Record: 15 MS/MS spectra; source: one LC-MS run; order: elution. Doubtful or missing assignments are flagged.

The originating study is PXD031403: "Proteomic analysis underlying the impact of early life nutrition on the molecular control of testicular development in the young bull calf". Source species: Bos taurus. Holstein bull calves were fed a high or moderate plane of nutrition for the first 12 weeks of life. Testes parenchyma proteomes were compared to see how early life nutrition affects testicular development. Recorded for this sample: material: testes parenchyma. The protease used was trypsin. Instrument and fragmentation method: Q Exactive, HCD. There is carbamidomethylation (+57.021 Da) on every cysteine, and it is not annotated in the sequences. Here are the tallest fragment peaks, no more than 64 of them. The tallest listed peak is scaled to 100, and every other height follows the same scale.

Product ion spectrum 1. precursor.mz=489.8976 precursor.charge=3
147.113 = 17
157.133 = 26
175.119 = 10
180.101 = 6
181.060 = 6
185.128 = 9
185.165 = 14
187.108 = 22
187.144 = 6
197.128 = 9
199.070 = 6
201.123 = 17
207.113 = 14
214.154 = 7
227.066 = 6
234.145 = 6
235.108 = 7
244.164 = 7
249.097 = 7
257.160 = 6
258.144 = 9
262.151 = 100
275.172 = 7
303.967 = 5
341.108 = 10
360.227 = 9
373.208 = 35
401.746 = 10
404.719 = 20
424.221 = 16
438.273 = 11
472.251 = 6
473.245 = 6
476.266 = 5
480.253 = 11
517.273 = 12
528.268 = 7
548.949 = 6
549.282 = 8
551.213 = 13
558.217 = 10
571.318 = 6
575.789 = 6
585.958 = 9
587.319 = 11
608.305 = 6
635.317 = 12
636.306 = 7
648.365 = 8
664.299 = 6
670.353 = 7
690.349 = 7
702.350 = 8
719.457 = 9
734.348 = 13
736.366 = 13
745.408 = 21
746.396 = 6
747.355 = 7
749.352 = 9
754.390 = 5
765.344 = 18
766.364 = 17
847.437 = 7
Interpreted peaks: 147.113 -> y1 +K, 587.319 -> y5, 847.437 -> y7 +IM[+15.9949], 424.221 -> y7 2+, 734.348 -> b6, 670.353 -> y6-CH4SO, 227.066 -> b2-H2O, 341.108 -> b3-H2O
Leading candidate: EDNYVIM[+15.9949]TTTHK
Probability correct: 90%
Mass error: -0.1 ppm

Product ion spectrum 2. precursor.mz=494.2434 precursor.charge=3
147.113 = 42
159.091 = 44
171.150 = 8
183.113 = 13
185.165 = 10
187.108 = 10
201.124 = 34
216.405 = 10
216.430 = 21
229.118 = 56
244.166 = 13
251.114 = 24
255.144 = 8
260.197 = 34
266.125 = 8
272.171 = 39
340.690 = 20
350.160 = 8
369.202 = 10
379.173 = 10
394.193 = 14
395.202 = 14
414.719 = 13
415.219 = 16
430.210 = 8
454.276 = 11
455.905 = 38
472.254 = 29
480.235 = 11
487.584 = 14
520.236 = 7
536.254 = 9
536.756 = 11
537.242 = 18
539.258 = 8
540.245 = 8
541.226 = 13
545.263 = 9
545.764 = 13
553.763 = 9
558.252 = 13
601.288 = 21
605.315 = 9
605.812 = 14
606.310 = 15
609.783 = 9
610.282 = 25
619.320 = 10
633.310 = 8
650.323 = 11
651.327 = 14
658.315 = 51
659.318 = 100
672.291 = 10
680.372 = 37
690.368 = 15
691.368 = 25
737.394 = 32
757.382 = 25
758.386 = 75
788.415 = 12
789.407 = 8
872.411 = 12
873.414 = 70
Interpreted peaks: 147.113 -> y1 +K, 260.197 -> y2 +L, 454.276 -> y4 +GH, 680.372 -> y6 +PE, 340.690 -> y6 2+, 737.394 -> y7 +G, 369.202 -> y7 2+, 558.252 -> b5, 183.113 -> b2-NH3, 540.245 -> b5-H2O, 541.226 -> b5-NH3, 159.091 -> Imm-W
Leading candidate: KADDQWGPEGHLK
Probability correct: 99%
Mass error: -1.5 ppm

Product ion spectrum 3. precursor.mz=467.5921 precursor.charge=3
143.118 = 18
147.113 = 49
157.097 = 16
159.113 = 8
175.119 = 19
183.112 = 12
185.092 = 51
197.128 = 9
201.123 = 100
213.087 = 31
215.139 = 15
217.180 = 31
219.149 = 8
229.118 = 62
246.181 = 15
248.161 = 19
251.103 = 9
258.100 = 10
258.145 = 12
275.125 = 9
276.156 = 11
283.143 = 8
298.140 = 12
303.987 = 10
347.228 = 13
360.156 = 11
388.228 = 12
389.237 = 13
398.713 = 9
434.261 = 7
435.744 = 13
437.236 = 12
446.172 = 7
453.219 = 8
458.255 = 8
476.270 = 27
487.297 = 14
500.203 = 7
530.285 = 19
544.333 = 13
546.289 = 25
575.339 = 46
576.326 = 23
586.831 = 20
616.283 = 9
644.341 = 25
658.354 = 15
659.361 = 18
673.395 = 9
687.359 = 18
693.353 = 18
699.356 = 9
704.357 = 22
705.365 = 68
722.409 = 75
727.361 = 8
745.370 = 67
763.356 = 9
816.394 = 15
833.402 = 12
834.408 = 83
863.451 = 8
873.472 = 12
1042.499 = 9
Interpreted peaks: 147.113 -> y1 +K, 246.181 -> y2 +V, 745.370 -> y7, 873.472 -> y8 +K, 437.236 -> y8 2+, 530.285 -> y10 2+ +SV, 586.831 -> y11 2+ +L, 644.341 -> y12 2+ +D, 229.118 -> b2 +ID, 727.361 -> y7-H2O, 201.123 -> a2
Leading candidate: IDLSVKPGESEVK
Probability correct: 99%
Mass error: -1.0 ppm

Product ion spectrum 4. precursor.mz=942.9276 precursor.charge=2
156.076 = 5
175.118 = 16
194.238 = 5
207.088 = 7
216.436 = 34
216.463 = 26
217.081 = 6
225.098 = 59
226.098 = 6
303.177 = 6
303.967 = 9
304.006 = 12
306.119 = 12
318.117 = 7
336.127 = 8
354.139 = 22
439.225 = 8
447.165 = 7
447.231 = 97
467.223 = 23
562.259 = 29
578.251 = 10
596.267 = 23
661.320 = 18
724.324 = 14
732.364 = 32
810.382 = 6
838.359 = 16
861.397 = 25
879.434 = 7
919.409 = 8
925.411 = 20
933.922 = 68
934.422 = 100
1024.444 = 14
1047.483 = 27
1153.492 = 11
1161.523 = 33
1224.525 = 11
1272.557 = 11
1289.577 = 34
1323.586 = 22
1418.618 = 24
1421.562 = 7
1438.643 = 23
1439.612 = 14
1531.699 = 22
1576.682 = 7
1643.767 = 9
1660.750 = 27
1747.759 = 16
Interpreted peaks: 175.118 -> y1 +R, 303.177 -> y2 +Q, 447.231 -> y4 +GS, 562.259 -> y5 +D, 661.320 -> y6 +V, 732.364 -> y7 +A, 861.397 -> y8 +E, 1047.483 -> y9 +W, 1161.523 -> y10 +N, 1289.577 -> y11 +Q, 1418.618 -> y12 +E, 1531.699 -> y13 +L, 1660.750 -> y14 +E, 1747.759 -> y15 +S, 225.098 -> b2 +HS, 354.139 -> b3 +E, 467.223 -> b4 +L, 596.267 -> b5 +E, 724.324 -> b6 +Q, 838.359 -> b7 +N, 1024.444 -> b8 +W, 1153.492 -> b9 +E, 1224.525 -> b10 +A, 1323.586 -> b11 +V, 1438.643 -> b12 +D, 1272.557 -> y11-NH3, 207.088 -> b2-H2O, 336.127 -> b3-H2O, 578.251 -> b5-H2O, 439.225 -> a4, 933.922 -> prec-H2O 2+, 934.422 -> prec-NH3 2+, 217.081 -> int(SE)
Leading candidate: HSELEQNWEAVDGSQR
Probability correct: 99%
Mass error: +0.4 ppm

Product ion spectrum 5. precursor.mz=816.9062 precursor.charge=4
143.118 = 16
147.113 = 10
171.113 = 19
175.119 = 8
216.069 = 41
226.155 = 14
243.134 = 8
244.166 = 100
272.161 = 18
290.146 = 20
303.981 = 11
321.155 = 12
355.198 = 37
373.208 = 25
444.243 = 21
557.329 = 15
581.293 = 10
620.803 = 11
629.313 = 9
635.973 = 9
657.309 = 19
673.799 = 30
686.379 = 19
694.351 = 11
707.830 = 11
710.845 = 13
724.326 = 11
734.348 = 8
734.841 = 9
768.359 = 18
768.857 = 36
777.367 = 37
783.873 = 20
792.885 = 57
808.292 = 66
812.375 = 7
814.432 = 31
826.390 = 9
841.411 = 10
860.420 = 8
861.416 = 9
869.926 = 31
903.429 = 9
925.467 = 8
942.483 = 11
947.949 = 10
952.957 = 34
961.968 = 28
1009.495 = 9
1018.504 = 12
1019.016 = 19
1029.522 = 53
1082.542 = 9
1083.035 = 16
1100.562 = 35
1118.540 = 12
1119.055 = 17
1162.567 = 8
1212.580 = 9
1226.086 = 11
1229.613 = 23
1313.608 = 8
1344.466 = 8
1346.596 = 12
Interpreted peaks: 147.113 -> y1 +K, 244.166 -> y2 +P, 373.208 -> y3 +E, 444.243 -> y4 +A, 557.329 -> y5 +L, 686.379 -> y6 +E, 814.432 -> y7 +Q, 942.483 -> y8 +Q, 1029.522 -> y9 +S, 1100.562 -> y10 +A, 1229.613 -> y11 +E, 861.416 -> y25 3+, 171.113 -> b2 +GI, 272.161 -> b3 +T, 1082.542 -> b10, 792.885 -> b16 2+, 841.411 -> b17 2+ +P, 869.926 -> b18 2+ +G, 961.968 -> b20 2+ +PS, 1018.504 -> b21 2+ +L, 1083.035 -> b22 2+ +E, 1118.540 -> b23 2+ +A, 1226.086 -> b25 2+ +SQ, 860.420 -> b26 3+ +Q, 903.429 -> b27 3+ +E, 226.155 -> y2-H2O, 355.198 -> y3-H2O, 925.467 -> y8-NH3, 1212.580 -> y11-NH3, 783.873 -> b16-H2O 2+, 952.957 -> b20-H2O 2+, 1009.495 -> b21-H2O 2+, 143.118 -> a2, 243.134 -> int(LE), 581.293 -> int(PGPSLE)
Leading candidate: GITPGQERKDEGASASPGPSLEASQQELAEPK
Probability correct: 99%
Mass error: +1.6 ppm

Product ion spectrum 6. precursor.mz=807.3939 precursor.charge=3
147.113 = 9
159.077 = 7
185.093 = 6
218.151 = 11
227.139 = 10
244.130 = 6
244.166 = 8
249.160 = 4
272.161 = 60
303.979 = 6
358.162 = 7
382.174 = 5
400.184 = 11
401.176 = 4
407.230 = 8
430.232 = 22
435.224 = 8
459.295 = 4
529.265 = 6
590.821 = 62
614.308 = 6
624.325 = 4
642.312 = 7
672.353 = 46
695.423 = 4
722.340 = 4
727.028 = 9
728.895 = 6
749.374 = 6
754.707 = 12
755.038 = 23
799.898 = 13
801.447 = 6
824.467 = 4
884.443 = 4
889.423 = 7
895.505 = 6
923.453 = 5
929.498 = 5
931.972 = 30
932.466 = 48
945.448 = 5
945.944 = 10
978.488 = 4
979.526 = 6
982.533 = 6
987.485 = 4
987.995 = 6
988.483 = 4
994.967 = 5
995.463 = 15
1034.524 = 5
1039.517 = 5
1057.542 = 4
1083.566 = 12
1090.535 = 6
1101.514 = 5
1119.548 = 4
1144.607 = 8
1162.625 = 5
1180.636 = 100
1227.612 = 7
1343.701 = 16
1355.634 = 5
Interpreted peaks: 147.113 -> y1 +K, 979.526 -> y8, 931.972 -> y17 2+, 1039.517 -> y19 2+ +SQ, 754.707 -> y21 3+ +PS, 159.077 -> b2 +SA, 923.453 -> y17-NH3 2+, 987.485 -> y18-NH3 2+, 755.038 -> y21 3+ isotope, 932.466 -> y17 2+ isotope
Leading candidate: SAPSSQPSANGVQTEGLDYDRLK
Probability correct: 60%
Alternatives: none of these (40%)

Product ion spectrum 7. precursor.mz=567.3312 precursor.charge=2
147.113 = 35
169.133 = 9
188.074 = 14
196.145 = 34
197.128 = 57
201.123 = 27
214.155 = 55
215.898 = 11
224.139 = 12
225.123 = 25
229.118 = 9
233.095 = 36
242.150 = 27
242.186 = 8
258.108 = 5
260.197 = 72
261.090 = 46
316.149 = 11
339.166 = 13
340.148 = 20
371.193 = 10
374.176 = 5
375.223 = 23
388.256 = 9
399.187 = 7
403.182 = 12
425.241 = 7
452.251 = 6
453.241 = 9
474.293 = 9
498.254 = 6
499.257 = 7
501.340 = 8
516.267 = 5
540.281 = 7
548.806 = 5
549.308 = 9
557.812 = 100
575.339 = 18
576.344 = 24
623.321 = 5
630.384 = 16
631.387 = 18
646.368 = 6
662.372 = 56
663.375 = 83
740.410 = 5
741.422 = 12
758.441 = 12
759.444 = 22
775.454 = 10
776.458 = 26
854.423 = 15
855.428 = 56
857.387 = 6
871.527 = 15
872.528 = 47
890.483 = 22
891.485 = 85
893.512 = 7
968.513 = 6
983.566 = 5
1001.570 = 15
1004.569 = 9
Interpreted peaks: 147.113 -> y1 +K, 242.150 -> b2 +LQ, 371.193 -> b3 +E, 224.139 -> b2-H2O, 225.123 -> b2-NH3, 214.155 -> a2
Leading candidate: LQELYLQVK
Probability correct: 45%
Alternatives: KLDQTIMRK at M+1 (5%); none of these (50%)

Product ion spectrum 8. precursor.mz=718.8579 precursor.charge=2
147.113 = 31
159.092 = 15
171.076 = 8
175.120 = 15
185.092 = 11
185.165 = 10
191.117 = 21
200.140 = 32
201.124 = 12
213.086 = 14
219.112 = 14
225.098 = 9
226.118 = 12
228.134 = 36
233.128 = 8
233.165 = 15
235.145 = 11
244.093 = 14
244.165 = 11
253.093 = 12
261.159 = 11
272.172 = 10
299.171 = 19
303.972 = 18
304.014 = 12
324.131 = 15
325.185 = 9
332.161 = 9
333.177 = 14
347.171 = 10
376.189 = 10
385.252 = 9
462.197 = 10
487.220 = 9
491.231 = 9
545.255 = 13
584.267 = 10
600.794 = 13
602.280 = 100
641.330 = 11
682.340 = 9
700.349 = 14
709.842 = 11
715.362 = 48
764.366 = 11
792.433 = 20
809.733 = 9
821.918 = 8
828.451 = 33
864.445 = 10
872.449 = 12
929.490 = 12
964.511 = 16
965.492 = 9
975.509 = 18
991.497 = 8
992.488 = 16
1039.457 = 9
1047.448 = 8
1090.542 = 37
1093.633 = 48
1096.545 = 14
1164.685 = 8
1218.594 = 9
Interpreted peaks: 147.113 -> y1 +K, 333.177 -> y3 +GE, 545.255 -> y5 +PD, 602.280 -> y6 +G, 715.362 -> y7 +I, 828.451 -> y8 +L, 975.509 -> y9 +F, 1090.542 -> y10 +D, 1218.594 -> y11 +Q, 219.112 -> b2 +FA, 347.171 -> b3 +Q, 462.197 -> b4 +D, 584.267 -> y6-H2O, 600.794 -> y11-H2O 2+, 191.117 -> a2, 709.842 -> prec-H2O 2+, 376.189 -> int(DFL)
Leading candidate: FAQDFLIGPDGEK
Probability correct: 99%
Mass error: +2.0 ppm

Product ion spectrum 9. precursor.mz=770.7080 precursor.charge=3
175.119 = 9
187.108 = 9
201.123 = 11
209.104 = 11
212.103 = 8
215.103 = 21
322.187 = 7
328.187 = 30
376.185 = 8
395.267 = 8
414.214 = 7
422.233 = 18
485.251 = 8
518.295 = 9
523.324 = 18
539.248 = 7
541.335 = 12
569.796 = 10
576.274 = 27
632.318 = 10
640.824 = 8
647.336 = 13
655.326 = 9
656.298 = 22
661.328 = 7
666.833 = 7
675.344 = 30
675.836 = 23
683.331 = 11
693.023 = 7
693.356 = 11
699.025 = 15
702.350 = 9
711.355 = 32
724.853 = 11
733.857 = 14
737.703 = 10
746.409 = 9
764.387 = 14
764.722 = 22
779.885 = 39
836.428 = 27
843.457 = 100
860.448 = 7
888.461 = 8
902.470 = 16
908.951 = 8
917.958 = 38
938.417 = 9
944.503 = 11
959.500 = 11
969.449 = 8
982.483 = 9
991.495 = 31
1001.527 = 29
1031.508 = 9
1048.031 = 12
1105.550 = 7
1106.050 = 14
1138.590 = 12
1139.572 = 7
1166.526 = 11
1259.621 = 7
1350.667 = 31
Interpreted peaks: 175.119 -> y1 +R, 576.274 -> y5, 675.344 -> y6 +V, 902.470 -> y8 +NL, 1031.508 -> y9 +E, 1259.621 -> y11 +DL, 938.417 -> b9, 1166.526 -> b11 +LD
Leading candidate: HPSAVTACNLDLENLVTDANR
Probability correct: 90%
Mass error: -2.1 ppm
Likely co-fragmented peptide: VDLFYLHAPDHGTPVEETLR/3 at m/z 770.39, with 215.103 -> b2, 328.187 -> b3, 518.295 -> y4, 647.336 -> y5, 746.409 -> y6, 843.457 -> y7, 888.461 -> b7, 944.503 -> y8, 959.500 -> b8, 1001.527 -> y9, 1138.590 -> y10, 1350.667 -> y12

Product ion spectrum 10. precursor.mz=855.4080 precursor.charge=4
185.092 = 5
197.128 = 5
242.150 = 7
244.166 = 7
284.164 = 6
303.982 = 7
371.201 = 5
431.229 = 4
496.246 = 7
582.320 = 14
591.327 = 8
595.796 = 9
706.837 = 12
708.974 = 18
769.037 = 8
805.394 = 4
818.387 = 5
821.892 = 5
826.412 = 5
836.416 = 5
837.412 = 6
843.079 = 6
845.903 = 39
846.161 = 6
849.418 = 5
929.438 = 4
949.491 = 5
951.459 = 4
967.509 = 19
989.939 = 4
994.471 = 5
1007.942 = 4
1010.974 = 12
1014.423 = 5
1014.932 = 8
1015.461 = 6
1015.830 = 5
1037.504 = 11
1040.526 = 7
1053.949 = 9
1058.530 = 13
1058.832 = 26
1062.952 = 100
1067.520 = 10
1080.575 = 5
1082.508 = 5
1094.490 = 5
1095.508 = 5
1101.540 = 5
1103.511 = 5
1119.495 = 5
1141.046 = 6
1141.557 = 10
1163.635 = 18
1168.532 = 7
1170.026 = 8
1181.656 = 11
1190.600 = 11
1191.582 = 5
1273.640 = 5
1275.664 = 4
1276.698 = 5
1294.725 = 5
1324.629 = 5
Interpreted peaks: 371.201 -> y3 +SHK, 1094.490 -> y9, 1014.423 -> y17 2+, 1062.952 -> y18 2+ +P, 708.974 -> y18 3+, 1119.495 -> y19 2+ +L, 1170.026 -> y20 2+ +T, 951.459 -> y25 3+, 967.509 -> b9, 1080.575 -> b10 +L, 1181.656 -> b11 +T, 591.327 -> b11 2+, 1294.725 -> b12 +L, 1053.949 -> y18-H2O 2+, 836.416 -> b8-H2O, 837.412 -> b8-NH3, 949.491 -> b9-H2O, 1163.635 -> b11-H2O, 582.320 -> b11-H2O 2+, 1276.698 -> b12-H2O, 185.092 -> int(PS), 1014.932 -> y17 2+ isotope
Leading candidate: KSTYSLSSILTLPSSEYQSHDAYTCEVSHK
Probability correct: 90%
Mass error: -0.2 ppm

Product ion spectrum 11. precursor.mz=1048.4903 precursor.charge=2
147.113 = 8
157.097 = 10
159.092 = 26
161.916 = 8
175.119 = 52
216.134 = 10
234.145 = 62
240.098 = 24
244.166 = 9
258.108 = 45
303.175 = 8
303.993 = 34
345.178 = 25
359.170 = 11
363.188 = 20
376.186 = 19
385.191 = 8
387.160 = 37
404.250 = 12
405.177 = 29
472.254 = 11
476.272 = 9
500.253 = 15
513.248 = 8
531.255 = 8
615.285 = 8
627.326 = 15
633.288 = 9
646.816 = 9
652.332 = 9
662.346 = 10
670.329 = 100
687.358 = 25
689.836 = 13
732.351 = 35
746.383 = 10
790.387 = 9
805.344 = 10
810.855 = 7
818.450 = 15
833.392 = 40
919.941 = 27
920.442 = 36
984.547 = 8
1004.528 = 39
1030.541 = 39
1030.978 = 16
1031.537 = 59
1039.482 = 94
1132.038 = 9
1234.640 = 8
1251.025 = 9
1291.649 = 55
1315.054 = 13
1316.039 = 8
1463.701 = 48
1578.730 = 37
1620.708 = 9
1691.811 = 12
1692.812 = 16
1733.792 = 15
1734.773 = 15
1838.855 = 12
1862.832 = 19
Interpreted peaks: 147.113 -> y1 +K, 234.145 -> y2 +S, 363.188 -> y3 +E, 476.272 -> y4 +I, 662.346 -> y5 +W, 818.450 -> y6 +R, 1291.649 -> y10, 1463.701 -> y12 +GD, 732.351 -> y12 2+, 1578.730 -> y13 +D, 1691.811 -> y14 +L, 1838.855 -> y15 +F, 919.941 -> y15 2+, 258.108 -> b2 +EQ, 405.177 -> b3 +F, 633.288 -> b5 +LD, 805.344 -> b7 +GD, 1620.708 -> b13, 810.855 -> b13 2+, 1733.792 -> b14 +I, 1862.832 -> b15 +E, 216.134 -> y2-H2O, 345.178 -> y3-H2O, 1030.541 -> y8-H2O, 240.098 -> b2-H2O, 500.253 -> b4-H2O, 615.285 -> b5-H2O, 1039.482 -> prec-H2O 2+, 376.186 -> int(FLD), 159.092 -> Imm-W, 920.442 -> y15 2+ isotope, 1692.812 -> y14 isotope
Leading candidate: EQFLDGDGWTERWIESK
Probability correct: 99%
Mass error: +0.7 ppm

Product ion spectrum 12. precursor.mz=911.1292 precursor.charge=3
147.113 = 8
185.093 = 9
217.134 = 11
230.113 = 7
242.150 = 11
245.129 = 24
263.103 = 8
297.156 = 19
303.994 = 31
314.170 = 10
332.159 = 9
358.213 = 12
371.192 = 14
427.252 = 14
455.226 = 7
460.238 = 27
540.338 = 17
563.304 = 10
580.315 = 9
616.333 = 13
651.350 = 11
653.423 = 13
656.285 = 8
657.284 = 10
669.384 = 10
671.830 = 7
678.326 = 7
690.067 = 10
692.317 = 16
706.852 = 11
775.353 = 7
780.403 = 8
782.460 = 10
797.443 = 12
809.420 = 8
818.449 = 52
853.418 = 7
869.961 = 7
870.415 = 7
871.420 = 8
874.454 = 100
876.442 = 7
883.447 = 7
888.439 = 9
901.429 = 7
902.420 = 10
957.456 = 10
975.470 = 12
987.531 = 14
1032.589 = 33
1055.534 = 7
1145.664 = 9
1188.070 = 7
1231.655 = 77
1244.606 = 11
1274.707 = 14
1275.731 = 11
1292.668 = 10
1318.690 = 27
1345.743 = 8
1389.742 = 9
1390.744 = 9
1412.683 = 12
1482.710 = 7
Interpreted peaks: 147.113 -> y1 +K, 563.304 -> y5, 678.326 -> y6 +D, 874.454 -> y8 +PV, 987.531 -> y9 +I, 1231.655 -> y11 +PF, 616.333 -> y11 2+, 1318.690 -> y12 +S, 1389.742 -> y13 +A, 692.317 -> b7, 888.439 -> b9 +PV, 975.470 -> b10 +S, 869.961 -> y17-H2O 2+, 1055.534 -> y21-NH3 2+, 371.192 -> b4-H2O, 870.415 -> b9-H2O, 957.456 -> b10-H2O, 1482.710 -> b16-H2O, 230.113 -> int(AAS), 297.156 -> int(PAQ), 332.159 -> int(SPF), 358.213 -> int(PFI), 871.420 -> b9-H2O isotope, 1390.744 -> y13 isotope
Leading candidate: VSTTTDSPVSPAQAASPFIPVDELSSK
Probability correct: 90%
Mass error: +2.1 ppm

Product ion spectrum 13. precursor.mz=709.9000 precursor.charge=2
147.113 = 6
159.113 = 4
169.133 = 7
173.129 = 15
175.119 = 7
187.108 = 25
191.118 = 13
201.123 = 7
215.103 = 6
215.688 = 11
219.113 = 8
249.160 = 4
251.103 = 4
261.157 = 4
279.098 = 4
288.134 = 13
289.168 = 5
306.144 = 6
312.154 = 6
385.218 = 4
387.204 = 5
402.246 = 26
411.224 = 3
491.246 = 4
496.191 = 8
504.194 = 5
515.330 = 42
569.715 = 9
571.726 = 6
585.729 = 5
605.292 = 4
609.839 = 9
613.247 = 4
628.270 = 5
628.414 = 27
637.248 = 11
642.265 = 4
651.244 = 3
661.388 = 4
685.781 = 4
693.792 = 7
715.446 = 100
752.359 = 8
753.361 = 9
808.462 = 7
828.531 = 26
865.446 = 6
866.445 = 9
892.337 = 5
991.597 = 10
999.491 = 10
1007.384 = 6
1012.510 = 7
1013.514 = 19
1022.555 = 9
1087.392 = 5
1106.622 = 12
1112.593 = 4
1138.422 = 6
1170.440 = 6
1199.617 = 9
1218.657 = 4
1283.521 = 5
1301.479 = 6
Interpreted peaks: 147.113 -> y1 +K, 661.388 -> y7, 808.462 -> y8 +F, 1022.555 -> y10 +DV, 1218.657 -> y12 +PV, 609.839 -> y12 2+, 201.123 -> b2 +SL, 173.129 -> a2
Leading candidate: SLPVDVFAGVSLSK
Probability correct: 90%
Mass error: +2.7 ppm
Likely co-fragmented peptide: AFSVFLFNTENK/2 at m/z 708.86, with 219.113 -> b2, 261.157 -> y2, 306.144 -> b3, 491.246 -> y4, 605.292 -> y5, 752.359 -> y6, 865.446 -> y7, 1012.510 -> y8

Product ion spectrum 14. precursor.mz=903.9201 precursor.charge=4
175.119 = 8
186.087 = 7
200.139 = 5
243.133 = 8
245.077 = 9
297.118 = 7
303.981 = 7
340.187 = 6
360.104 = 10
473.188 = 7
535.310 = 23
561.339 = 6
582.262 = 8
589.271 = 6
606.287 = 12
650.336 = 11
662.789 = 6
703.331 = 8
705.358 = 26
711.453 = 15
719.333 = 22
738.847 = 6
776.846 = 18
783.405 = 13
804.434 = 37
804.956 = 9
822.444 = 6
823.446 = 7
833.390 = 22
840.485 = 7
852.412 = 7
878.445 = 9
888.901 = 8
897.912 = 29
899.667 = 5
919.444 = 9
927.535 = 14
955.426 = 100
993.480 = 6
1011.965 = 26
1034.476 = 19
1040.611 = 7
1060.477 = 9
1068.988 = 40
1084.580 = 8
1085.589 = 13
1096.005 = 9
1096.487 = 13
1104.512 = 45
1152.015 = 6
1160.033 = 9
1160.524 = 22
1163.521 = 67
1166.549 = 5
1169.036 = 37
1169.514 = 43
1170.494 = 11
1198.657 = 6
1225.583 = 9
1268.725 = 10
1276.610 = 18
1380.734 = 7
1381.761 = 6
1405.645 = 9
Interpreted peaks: 175.119 -> y1 +R, 535.310 -> y4 +GFR, 650.336 -> y5 +D, 878.445 -> y7 +ID, 993.480 -> y8 +D, 662.789 -> y11 2+ +SED, 719.333 -> y12 2+ +I, 776.846 -> y13 2+ +D, 833.390 -> y14 2+ +I, 897.912 -> y15 2+ +E, 955.426 -> y16 2+ +D, 1011.965 -> y17 2+ +I, 1068.988 -> y18 2+ +N, 1104.512 -> y19 2+ +A, 1169.036 -> y20 2+ +E, 1225.583 -> y21 2+ +I, 200.139 -> b2 +KA, 606.287 -> b5 +DYQ, 705.358 -> b6 +V, 804.434 -> b7 +V, 919.444 -> b8 +D, 1034.476 -> b9 +D, 1163.521 -> b10 +E, 582.262 -> b10 2+, 1276.610 -> b11 +I, 1405.645 -> b12 +E, 703.331 -> b12 2+, 738.847 -> b13 2+ +A, 852.412 -> b15 2+ +NI, 888.901 -> y15-H2O 2+, 1060.477 -> y18-NH3 2+, 1096.005 -> y19-NH3 2+, 1160.033 -> y20-H2O 2+, 1160.524 -> y20-NH3 2+, 899.667 -> prec-NH3 4+, 186.087 -> int(AN), 243.133 -> int(EI), 245.077 -> int(DE), 360.104 -> int(DDE), 473.188 -> int(DDEI)
Leading candidate: KADYQVVDDEIEANIDEIDISEDDIDDGFRR
Probability correct: 99%
Mass error: +3.5 ppm

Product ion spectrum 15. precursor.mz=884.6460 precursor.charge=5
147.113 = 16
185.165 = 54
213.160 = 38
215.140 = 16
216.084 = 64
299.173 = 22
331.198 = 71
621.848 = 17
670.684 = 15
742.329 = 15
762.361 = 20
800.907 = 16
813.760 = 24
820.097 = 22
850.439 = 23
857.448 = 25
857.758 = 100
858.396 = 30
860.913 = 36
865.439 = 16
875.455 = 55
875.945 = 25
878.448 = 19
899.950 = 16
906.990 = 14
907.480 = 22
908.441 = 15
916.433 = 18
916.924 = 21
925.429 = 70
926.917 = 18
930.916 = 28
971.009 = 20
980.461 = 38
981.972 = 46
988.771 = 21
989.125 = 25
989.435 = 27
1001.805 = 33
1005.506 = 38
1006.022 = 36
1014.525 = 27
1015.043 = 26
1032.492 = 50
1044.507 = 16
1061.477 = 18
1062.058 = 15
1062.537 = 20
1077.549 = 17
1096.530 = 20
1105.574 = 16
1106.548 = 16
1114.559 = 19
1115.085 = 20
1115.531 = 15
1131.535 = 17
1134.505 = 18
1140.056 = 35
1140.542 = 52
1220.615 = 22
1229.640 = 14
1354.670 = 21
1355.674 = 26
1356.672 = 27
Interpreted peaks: 147.113 -> y1 +K, 1077.549 -> y9, 860.913 -> y15 2+, 925.429 -> y16 2+ +E, 981.972 -> y17 2+ +I, 1032.492 -> y18 2+ +T, 1096.530 -> y19 2+ +Q, 1140.056 -> y20 2+ +S, 213.160 -> b2 +LV, 800.907 -> b15 2+, 850.439 -> b16 2+ +V, 906.990 -> b17 2+ +L, 971.009 -> b18 2+ +Q, 1014.525 -> b19 2+ +S, 857.448 -> b24 3+, 916.433 -> y16-H2O 2+, 916.924 -> y16-NH3 2+, 1131.535 -> y20-NH3 2+, 1005.506 -> b19-H2O 2+, 1006.022 -> b19-NH3 2+, 1062.058 -> b20-H2O 2+, 1062.537 -> b20-NH3 2+, 1105.574 -> b21-H2O 2+, 1220.615 -> b23-NH3 2+, 185.165 -> a2, 215.140 -> int(TI), 299.173 -> int(QGL)
Leading candidate: LVSQGLEALHSEHQAVLQSLSQTIECLQQGGHEEGLVHEK
Probability correct: 90%
Mass error: +0.3 ppm